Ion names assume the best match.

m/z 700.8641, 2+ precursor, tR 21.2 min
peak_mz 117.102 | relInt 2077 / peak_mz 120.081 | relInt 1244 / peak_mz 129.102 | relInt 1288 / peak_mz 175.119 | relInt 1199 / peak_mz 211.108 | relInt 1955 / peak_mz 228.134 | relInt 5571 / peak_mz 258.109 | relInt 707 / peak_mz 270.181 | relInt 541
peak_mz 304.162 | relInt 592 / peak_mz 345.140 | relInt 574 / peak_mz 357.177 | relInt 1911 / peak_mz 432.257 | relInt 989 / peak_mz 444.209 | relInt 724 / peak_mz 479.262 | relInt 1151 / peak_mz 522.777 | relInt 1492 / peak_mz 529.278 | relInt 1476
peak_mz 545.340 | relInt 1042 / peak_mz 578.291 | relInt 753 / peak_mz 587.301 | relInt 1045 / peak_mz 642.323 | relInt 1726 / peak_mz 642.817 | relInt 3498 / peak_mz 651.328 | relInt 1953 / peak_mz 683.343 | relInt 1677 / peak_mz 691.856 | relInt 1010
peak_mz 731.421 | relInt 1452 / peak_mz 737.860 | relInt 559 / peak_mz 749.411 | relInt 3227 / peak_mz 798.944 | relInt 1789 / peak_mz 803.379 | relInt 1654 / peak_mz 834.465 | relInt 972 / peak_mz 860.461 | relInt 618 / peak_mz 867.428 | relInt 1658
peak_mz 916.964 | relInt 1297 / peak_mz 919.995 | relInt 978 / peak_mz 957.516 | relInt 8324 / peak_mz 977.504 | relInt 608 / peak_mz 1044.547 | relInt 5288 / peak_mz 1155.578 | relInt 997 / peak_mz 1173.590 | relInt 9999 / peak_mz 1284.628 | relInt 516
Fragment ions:
- y1, 175.119
- y2, 304.162
- y3, 432.257
- y4, 545.340
- y5, 731.421
- y6, 860.461
- y7, 957.516
- y7++, 479.262
- y8, 1044.547
- y8++, 522.777
- y9, 1173.590
- y9++, 587.301
- y10++, 651.328
- b2, 228.134
- b3, 357.177
- b4, 444.209
- y9-H2O, 1155.578
- y9-H2O++, 578.291
- y10-NH3, 1284.628
- y10-H2O++, 642.323
- y10-NH3++, 642.817
- b2-NH3, 211.108
- p-H2O++, 691.856
- int(QE), 258.109
- int(QES), 345.140
Candidates: {"VQESPEWLKER": "99%"}
Mods: none
Mass error: +2.9 ppm
Bond coverage: 10 of 10
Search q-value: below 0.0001
Organism: Akkermansia muciniphila
Order taken from the database: none

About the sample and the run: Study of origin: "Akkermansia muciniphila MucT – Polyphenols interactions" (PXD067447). The sample comes from Akkermansia muciniphila ATCC BAA-835. Conditions of this sample: strain: MucT (ATCC BAA-835); material: cells; medium: basal medium; treatment: vehicle control; time: 12 h. The proteins underwent trypsin digestion. Instrument used: Orbitrap Exploris 480. Fragmentation used: HCD.